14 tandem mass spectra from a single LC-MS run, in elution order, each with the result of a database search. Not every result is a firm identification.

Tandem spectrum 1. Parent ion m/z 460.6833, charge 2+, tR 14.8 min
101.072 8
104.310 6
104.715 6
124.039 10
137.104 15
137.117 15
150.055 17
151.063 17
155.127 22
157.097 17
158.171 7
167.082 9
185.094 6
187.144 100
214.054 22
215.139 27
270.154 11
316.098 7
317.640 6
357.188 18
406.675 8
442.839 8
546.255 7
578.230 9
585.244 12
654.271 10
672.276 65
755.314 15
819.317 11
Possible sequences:
- TM[+15.9949]SC[+125.0477]SDK[+8.0142]: fairly confident
Precursor neutral mass: 919.352 Da
Peak identities: 137.12: y1-H2O, 155.13: y1, 185.09: b2-CH4SO, 270.15: y2, 357.19: y3, 585.24: y4, 654.27: y5-H2O, 672.28: y5, 755.31: y6-CH4SO, 819.32: y6

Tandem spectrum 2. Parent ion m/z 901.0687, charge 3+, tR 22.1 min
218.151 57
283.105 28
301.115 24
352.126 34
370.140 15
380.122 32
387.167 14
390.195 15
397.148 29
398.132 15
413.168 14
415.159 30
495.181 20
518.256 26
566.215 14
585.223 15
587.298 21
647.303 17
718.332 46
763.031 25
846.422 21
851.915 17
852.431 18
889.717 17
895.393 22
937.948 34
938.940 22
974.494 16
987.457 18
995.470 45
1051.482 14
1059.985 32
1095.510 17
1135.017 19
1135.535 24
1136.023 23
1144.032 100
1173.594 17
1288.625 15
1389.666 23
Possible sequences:
- EGNNPAEN[Deamidated]GDAK[GG]TDQAQKAEGAGDAK: fairly confident
Source protein: Non-histone chromosomal protein HMG-17 (HMGN2, P05204)
Organism: Homo sapiens
Precursor neutral mass: 2700.184 Da
Peak identities: 218.15: y2, 283.11: b3-H2O, 301.12: b3, 387.17: a4, 390.20: y4, 397.15: b4-H2O, 398.13: b4-NH3, 413.17: int. PAEN[Deamidated], 415.16: b4, 495.18: b5-NH3, 518.26: y6, 566.22: b6-NH3, 587.30: y12(2+), 647.30: y7, 718.33: y8, 846.42: y9, 851.92: y16(2+), 895.39: precursor-NH3(3+), 937.95: y18(2+), 974.49: y10, 995.47: y19(2+), 1051.48: y20-NH3(2+), 1059.99: y20(2+), 1095.51: y21(2+), 1135.02: y22-H2O(2+), 1144.03: y22(2+), 1173.59: y12, 1288.63: y13, 1389.67: y14

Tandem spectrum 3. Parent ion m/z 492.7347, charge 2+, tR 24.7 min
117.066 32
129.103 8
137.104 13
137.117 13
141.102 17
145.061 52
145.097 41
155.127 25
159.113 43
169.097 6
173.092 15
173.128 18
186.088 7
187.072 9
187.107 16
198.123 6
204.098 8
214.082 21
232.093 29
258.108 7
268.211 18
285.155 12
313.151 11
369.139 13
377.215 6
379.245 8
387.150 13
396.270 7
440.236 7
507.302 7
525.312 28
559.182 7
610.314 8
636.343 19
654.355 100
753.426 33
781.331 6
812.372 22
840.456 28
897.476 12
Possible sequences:
- TASDC[+125.0477]GAVK[+8.0142]: doubtful
Precursor neutral mass: 983.455 Da
Peak identities: 137.12: y1-H2O, 145.10: a2, 155.13: y1, 173.09: b2, 610.31: y5, 812.37: y7

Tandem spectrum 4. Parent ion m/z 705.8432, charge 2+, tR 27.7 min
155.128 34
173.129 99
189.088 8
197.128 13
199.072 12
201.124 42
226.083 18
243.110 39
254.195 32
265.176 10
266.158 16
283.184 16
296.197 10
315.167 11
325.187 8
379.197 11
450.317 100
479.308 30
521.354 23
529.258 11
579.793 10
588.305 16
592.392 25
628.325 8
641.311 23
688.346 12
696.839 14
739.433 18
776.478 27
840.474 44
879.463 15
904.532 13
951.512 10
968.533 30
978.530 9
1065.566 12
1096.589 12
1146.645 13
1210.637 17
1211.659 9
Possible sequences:
- ESESVDK[Label:13C(6)15N(2)]VMDQK[Label:13C(6)15N(2)]: confident
Source protein: Heterogeneous nuclear ribonucleoprotein D0 (HNRNPD, Q14103)
Organism: Homo sapiens
Precursor neutral mass: 1409.672 Da
Peak identities: 155.13: y1, 189.09: a2, 199.07: b2-H2O, 265.18: y2-H2O, 266.16: y2-NH3, 283.18: y2, 529.26: y4, 628.33: y5, 696.84: precursor-H2O(2+), 879.46: y7, 978.53: y8, 1065.57: y9

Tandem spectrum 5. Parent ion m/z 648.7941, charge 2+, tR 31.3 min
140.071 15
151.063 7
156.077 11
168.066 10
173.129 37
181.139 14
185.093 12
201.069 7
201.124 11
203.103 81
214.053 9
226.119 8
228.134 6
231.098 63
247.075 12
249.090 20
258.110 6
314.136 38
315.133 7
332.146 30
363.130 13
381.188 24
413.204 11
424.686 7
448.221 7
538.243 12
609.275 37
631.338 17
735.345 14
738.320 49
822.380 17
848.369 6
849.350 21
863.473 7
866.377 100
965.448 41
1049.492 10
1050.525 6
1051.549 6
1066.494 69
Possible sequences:
- TETVQEAC[+125.0477]ER[+6.0201]: fairly confident
Source protein: DNA fragmentation factor subunit alpha (DFFA, O00273)
Organism: Homo sapiens
Precursor neutral mass: 1295.574 Da
Peak identities: 173.13: int. TV-CO, 181.14: y1, 201.12: int. TV, 203.10: a2, 228.13: int. VQ, 231.10: b2, 258.11: int. QE, 314.14: b3-H2O, 332.15: b3, 413.20: b4-H2O, 424.69: y6-H2O(2+), 538.24: y3, 609.28: y4, 738.32: y5, 848.37: y6-H2O, 849.35: y6-NH3, 866.38: y6, 965.45: y7, 1066.49: y8

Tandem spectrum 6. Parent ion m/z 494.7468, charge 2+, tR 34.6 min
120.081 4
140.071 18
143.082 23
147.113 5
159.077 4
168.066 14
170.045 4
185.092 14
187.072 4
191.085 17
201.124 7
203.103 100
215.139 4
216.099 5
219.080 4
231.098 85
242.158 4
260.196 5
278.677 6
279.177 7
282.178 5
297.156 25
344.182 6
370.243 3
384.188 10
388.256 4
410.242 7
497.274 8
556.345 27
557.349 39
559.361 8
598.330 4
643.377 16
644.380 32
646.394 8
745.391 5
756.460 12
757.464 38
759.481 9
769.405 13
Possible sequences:
- NEFNLESK[Label:13C(6)15N(2)]: tentative
Precursor neutral mass: 987.479 Da
Peak identities: 120.08: Imm-F, 216.10: a2, 242.16: y2, 598.33: y5, 745.39: y6

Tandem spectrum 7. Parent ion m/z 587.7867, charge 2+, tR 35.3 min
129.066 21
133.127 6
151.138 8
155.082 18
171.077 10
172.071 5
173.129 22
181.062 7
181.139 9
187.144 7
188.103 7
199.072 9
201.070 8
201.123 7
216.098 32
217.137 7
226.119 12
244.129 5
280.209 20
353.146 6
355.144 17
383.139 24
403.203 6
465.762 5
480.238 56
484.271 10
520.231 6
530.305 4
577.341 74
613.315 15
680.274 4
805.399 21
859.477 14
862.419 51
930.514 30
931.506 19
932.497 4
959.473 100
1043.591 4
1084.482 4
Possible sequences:
- TNPGC[+125.0477]PAEVR[+6.0201]: fairly confident
Source protein: RNA polymerase-associated protein CTR9 homolog (CTR9, Q6PD62)
Organism: Homo sapiens
Precursor neutral mass: 1173.559 Da
Peak identities: 155.08: int. PG, 181.14: y1, 188.10: a2, 199.07: b2-NH3, 216.10: b2, 280.21: y2, 353.15: b4-NH3, 383.14: int. PGC[+125.0477], 403.20: y6(2+), 480.24: y8(2+), 577.34: y5, 680.27: int. PGC[+125.0477]PAE, 805.40: y6, 862.42: y7, 959.47: y8

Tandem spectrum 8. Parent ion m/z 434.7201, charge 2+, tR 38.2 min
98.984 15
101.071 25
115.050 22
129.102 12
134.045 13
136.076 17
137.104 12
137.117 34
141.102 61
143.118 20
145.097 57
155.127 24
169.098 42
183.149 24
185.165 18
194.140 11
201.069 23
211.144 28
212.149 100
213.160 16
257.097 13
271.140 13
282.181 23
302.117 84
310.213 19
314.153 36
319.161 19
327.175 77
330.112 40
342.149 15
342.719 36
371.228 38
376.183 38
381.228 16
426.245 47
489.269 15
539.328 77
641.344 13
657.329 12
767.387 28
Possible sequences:
- TC[+125.0477]LVDGK[+8.0142]: leaning
- TC[+125.0477]IVDGK[+8.0142]: doubtful
I/L variants: identical fragment masses.
Precursor neutral mass: 867.426 Da
Peak identities (first sequence): 137.12: y1-H2O, 155.13: y1, 194.14: y2-H2O, 212.15: y2, 302.12: a2, 327.18: y3, 330.11: b2, 426.25: y4, 539.33: y5, 767.39: y6

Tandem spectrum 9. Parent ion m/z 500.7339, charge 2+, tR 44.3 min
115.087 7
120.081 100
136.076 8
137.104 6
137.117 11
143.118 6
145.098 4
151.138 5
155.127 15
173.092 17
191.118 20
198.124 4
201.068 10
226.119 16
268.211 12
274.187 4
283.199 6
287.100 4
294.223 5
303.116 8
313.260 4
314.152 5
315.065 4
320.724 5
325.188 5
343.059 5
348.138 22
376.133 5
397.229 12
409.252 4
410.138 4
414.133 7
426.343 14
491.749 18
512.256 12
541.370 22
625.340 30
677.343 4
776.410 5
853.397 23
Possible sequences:
- FC[+125.0477]LDNGAK[+8.0142]: leaning
Precursor neutral mass: 999.453 Da
Peak identities: 120.08: Imm-F, 137.12: y1-H2O, 155.13: y1, 287.10: int. DNG, 348.14: a2, 376.13: b2, 397.23: y4, 512.26: y5, 625.34: y6, 853.40: y7

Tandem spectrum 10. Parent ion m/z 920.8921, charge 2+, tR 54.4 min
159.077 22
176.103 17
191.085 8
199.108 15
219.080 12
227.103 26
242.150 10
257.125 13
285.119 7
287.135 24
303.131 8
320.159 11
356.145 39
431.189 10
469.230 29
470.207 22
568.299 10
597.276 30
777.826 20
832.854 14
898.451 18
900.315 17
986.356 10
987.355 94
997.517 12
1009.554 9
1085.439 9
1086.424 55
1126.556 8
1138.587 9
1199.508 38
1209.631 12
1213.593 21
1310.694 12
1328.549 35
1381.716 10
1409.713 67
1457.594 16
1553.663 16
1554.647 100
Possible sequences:
- TGQPEELVSC[+125.0477]SDC[+125.0477]GR[+10.0083]: fairly confident
Source protein: Zinc finger protein ubi-d4 (DPF2, Q92785)
Organism: Homo sapiens
Precursor neutral mass: 1839.770 Da
Peak identities: 159.08: b2, 199.11: int. PE-CO, 227.10: int. PE, 242.15: y2, 287.14: b3, 356.15: int. PEE, 469.23: int. PEEL, 470.21: y3, 568.30: int. PEELV, 777.83: y12(2+), 832.85: y13-H2O(2+), 900.32: y6, 987.36: y7, 1086.42: y8, 1199.51: y9, 1328.55: y10, 1457.59: y11, 1554.65: y12

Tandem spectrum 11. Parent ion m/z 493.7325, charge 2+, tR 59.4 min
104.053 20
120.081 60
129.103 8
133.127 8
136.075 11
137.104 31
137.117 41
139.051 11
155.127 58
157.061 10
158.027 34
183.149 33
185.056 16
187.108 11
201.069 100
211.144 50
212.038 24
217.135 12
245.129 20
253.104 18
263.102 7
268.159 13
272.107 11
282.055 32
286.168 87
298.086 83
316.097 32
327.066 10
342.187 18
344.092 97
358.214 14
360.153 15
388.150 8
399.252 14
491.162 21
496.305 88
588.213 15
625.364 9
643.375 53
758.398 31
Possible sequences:
- C[+125.0477]DFPIMK[+8.0142]: fairly confident
Source protein: Lactoylglutathione lyase (GLO1, Q04760)
Organism: Homo sapiens
Precursor neutral mass: 985.450 Da
Peak identities: 104.05: Imm-M, 120.08: Imm-F, 137.12: y1-H2O, 155.13: y1, 183.15: int. PI-CO, 201.07: a1, 211.14: int. PI, 217.14: int. FP-CO, 245.13: int. FP, 263.10: int. DF, 268.16: y2-H2O, 286.17: y2, 316.10: a2, 342.19: int. PIM, 344.09: b2, 358.21: int. FPI, 360.15: int. DFP, 399.25: y3, 491.16: b3, 496.31: y4, 588.21: b4, 643.38: y5, 758.40: y6

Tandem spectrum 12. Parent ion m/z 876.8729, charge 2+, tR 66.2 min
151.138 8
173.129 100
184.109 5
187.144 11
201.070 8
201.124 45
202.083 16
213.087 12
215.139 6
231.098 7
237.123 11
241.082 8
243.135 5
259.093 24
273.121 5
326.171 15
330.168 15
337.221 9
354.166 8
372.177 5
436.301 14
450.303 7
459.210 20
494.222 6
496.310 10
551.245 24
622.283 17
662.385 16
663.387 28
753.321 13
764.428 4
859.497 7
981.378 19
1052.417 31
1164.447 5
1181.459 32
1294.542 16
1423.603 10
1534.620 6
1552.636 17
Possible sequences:
- TVEEIEAC[+125.0477]MAGC[+125.0477]DK[+4.0251]: fairly confident
Source protein: Xaa-Pro dipeptidase (PEPD, P12955)
Organism: Homo sapiens
Precursor neutral mass: 1751.731 Da
Peak identities: 151.14: y1, 173.13: a2, 201.12: b2, 215.14: int. EI-CO, 231.10: int. EE-CO, 241.08: int. EE-H2O, 243.14: int. EI, 259.09: int. EE, 330.17: b3, 354.17: int. EEI-H2O, 372.18: int. EEI, 459.21: b4, 494.22: y3, 551.25: y4, 622.28: y5, 753.32: y6, 981.38: y7, 1052.42: y8, 1181.46: y9, 1294.54: y10, 1534.62: y12-H2O, 1552.64: y12

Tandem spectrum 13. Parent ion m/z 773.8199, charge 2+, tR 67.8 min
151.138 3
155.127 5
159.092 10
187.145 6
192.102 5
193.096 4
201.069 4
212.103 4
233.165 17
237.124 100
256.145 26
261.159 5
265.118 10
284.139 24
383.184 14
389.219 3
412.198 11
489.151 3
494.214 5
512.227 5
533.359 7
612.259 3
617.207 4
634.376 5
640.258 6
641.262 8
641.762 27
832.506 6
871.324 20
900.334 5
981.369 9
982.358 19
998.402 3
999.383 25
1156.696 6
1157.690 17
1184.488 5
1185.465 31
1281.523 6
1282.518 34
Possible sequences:
- TYPWQC[+125.0477]MEC[+125.0477]K[+8.0142]: fairly confident
Source protein: PHD finger protein 10 (PHF10, Q8WUB8)
Organism: Homo sapiens
Precursor neutral mass: 1545.625 Da
Peak identities: 155.13: y1, 159.09: Imm-W, 237.12: a2, 256.15: int. PW-CO, 265.12: b2, 284.14: int. PW, 383.18: y2, 412.20: int. PWQ, 489.15: int. C[+125.0477]ME, 494.21: y3-H2O, 512.23: y3, 617.21: int. QC[+125.0477]ME, 640.26: int. PWQC[+125.0477], 641.76: y8(2+), 871.32: y5, 900.33: int. PWQC[+125.0477]ME, 981.37: y6-H2O, 982.36: y6-NH3, 999.38: y6, 1185.47: y7, 1282.52: y8

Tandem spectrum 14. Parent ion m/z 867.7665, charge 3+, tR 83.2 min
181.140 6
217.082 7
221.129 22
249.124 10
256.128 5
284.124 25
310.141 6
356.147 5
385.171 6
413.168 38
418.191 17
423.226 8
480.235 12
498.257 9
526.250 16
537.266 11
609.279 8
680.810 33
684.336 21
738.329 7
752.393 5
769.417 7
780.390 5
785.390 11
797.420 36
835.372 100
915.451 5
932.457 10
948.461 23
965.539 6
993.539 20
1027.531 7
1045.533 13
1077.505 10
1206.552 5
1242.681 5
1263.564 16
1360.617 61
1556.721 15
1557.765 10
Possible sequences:
- TFPPDLNFLPVPGEELPEEC[+125.0477]AR[+6.0201]: fairly confident
Source protein: Clustered mitochondria protein homolog (CLUH, O75153)
Organism: Homo sapiens
Precursor neutral mass: 2600.278 Da
Peak identities: 181.14: y1, 221.13: a2, 249.12: b2, 284.12: int. PGE, 310.14: int. PPD, 356.15: int. PEE, 413.17: int. PGEE, 418.19: y6(2+), 423.23: int. PPDL, 480.24: y3, 526.25: int. PGEEL, 537.27: int. PPDLN, 609.28: y4, 680.81: y11(2+), 684.34: int. PPDLNF, 738.33: y5, 785.39: b7, 835.37: y6, 932.46: b8, 948.46: y7, 1027.53: b9-H2O, 1045.53: b9, 1077.51: y8, 1206.55: y9, 1263.56: y10, 1360.62: y11, 1556.72: y13

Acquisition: Derived from Homo sapiens. The sample: strain: HAP1; material: cells; dose: 5 µM; time: 4 hours; extract: diGly (ubiquitin remnant) peptide enrichment. For digestion, trypsin was used. MS/MS on Q Exactive Plus, fragmentation by HCD.